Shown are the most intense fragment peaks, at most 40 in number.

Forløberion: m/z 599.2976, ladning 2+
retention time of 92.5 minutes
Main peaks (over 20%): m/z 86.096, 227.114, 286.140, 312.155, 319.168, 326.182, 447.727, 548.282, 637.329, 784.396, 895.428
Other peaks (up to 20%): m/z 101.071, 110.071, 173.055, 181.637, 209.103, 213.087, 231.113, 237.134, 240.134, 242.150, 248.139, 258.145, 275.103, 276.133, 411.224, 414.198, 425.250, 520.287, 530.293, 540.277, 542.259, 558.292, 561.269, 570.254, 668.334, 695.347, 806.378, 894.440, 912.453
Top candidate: DGIQFPDVVHA (confidence 0.99)
Mods: none; Chemical formula: C54H80N14O17; Precursor error: -1.6 ppm; Bond coverage: 8 of 10; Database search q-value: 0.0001; Measured neutral mass: 1196.581 Da; Cleavage: one end was not made by the enzyme
Assignments:
86.096,Imm-L/I
101.071,Imm-Q
110.071,Imm-H
173.055,b2
209.103,y2-H2O
213.087,int. PD
227.114,y2
237.134,int. VH
242.150,int. IQ
248.139,int. QF-CO
258.145,a3
276.133,int. QF
286.140,b3
312.155,int. PDV
319.168,y6 2+
326.182,y3
411.224,int. PDVV
414.198,b4
425.250,y4
447.727,y8-H2O 2+
540.277,y5
548.282,int. PDVVH
561.269,b5
637.329,y6
784.396,y7
894.440,y8-H2O
895.428,y8-NH3
912.453,y8

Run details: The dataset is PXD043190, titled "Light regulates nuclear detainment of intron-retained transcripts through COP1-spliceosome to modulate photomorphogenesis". Organism of origin: Arabidopsis thaliana. Recorded for this sample: genotype: DCS1 overexpression (YFP tag); treatment: immunoprecipitation bait DCS1 (YFP tag). The sample was digested using trypsin. Instrument: Orbitrap Fusion (fragmentation by HCD).